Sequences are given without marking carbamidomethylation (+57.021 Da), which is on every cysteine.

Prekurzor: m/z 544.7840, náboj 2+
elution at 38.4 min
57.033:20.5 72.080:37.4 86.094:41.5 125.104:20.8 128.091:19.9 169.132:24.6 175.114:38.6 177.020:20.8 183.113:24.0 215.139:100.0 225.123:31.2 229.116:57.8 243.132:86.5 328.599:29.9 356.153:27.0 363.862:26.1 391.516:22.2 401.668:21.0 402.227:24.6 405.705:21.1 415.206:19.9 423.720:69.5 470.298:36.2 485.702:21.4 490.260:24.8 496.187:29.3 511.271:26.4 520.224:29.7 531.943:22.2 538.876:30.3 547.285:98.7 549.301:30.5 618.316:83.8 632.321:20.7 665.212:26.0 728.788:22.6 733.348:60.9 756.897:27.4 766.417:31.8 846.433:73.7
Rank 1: EILDAGSEVR
Confidence: 0.99
Other possibilities: none
Modifications: none
Formula: C45H77N13O18
Precursor mass error: +2.3 ppm
Backbone bonds with an ion: 5 of 9
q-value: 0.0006
Protein match: Aminopeptidase (ampS, I3R5R4)
Organism: Haloferax mediterranei
Precursor neutral mass: 1087.553 Da
Stretches of unproven order: E1-I2, S7-R10
Interpreted peaks:
57.033:20.5[?] 72.080:37.4[immonium V] 86.094:41.5[immonium L/I] 125.104:20.8[?] 128.091:19.9[?] 169.132:24.6[?] 175.114:38.6[?] 177.020:20.8[?] 183.113:24.0[?] 215.139:100.0[a2] 225.123:31.2[b2-H2O] 229.116:57.8[int(LD)] 243.132:86.5[b2] 328.599:29.9[?] 356.153:27.0[?] 363.862:26.1[?] 391.516:22.2[?] 401.668:21.0[?] 402.227:24.6[?] 405.705:21.1[?] 415.206:19.9[y8-NH3^2] 423.720:69.5[y8^2] 470.298:36.2[?] 485.702:21.4[?] 490.260:24.8[y4] 496.187:29.3[?] 511.271:26.4[?] 520.224:29.7[?] 531.943:22.2[?] 538.876:30.3[?] 547.285:98.7[y5] 549.301:30.5[?] 618.316:83.8[y6] 632.321:20.7[?] 665.212:26.0[?] 728.788:22.6[?] 733.348:60.9[y7] 756.897:27.4[?] 766.417:31.8[?] 846.433:73.7[y8]

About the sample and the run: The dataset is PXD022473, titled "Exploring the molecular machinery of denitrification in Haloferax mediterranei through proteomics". Sample from Haloferax mediterranei ATCC 33500. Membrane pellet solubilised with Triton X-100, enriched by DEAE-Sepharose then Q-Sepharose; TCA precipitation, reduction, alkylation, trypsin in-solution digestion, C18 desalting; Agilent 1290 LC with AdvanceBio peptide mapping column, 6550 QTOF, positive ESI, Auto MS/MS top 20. The sample was digested using trypsin. Fragmentation: CID.